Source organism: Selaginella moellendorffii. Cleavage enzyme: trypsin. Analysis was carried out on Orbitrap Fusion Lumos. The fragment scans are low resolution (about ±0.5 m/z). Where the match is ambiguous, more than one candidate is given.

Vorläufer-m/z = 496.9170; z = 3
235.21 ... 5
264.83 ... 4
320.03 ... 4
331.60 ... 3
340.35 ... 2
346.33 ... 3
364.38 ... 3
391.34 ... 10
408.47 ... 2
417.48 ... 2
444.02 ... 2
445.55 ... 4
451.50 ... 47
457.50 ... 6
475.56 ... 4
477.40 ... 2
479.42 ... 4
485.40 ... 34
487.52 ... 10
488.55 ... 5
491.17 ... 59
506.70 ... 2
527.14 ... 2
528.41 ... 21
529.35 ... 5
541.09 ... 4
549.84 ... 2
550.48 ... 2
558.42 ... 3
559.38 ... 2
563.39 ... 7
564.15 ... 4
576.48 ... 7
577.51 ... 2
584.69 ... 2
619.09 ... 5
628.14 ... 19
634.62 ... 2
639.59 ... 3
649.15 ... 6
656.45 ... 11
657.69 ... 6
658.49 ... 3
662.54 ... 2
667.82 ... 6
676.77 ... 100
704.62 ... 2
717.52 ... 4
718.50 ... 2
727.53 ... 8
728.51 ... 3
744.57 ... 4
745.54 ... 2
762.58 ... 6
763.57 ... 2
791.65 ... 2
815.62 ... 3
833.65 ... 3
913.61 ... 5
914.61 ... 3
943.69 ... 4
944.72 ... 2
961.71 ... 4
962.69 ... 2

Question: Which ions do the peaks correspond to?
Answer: y11++ at 676.77; precursor-H2O+++ at 491.17; y11+++ at 451.50; y4 at 528.41; y10++ at 628.14; y5 at 656.45; y3 at 391.34; y6 at 727.53; b5 at 576.48; y7++ at 457.50; b6 at 762.58; y7 at 913.61; b2 at 235.21; y4 isotope at 529.35; b8 at 961.71; b6-H2O at 744.57; b5-H2O at 558.42; b7 at 833.65; b7-H2O at 815.62; y7 isotope at 914.61; y6 isotope at 728.51; b3-H2O at 346.33; b6 isotope at 763.57; b5 isotope at 577.51; b6-H2O isotope at 745.54; b8 isotope at 962.69; b7++ at 417.48; b4 at 477.40

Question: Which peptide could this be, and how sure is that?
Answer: HPEIVWAQHSER
Probability: 0.99
Other contenders: -

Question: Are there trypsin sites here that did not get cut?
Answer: It has none.

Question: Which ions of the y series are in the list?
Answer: y3, y4, y5, y6, y7, y10 and y11.

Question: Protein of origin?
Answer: CS domain-containing protein (SELMODRAFT_186712, D8T9W3), residues 3 to 14; it is shared, with other genes numbering 1.

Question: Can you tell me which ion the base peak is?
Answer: The ion y11++ gives the peak at m/z 676.77; it corresponds to the last 11 residues (PEIVWAQHSER), charge 2+.